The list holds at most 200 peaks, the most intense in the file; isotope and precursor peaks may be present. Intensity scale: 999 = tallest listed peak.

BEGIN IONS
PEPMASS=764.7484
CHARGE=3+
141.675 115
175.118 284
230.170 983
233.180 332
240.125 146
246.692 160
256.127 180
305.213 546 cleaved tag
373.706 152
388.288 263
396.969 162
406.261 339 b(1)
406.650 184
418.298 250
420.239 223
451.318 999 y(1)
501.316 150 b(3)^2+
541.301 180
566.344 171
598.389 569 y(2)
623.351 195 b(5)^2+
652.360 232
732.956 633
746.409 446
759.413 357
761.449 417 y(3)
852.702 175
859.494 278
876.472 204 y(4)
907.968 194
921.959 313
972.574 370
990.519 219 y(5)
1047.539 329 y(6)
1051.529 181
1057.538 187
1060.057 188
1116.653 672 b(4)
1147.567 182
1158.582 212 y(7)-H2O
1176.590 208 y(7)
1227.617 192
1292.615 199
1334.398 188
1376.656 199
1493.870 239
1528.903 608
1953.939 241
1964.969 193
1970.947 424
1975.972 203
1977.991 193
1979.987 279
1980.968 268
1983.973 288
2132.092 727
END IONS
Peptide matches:
1) (+304.21)-TYK(+304.21)DEGNDYFK(+304.21)	almost certain
PTMs: a TMTpro tag on the N-terminus, a TMTpro tag on K3 and a TMTpro tag on K11
Formula: C86[13C]21H161N17[15N]6O31
Monoisotopic mass: 2291.2255 Da
Mass error: -0.9 ppm
Explained intensity: 30%
Bonds covered: 9 of 10

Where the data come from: Species of origin: Mus musculus. Sample details: strain: C57BL/6J; genotype: wild type; mixed in run: ages 6, 15, 24 and 30 months. The enzyme used for digestion was trypsin. MS used: Orbitrap Fusion Lumos.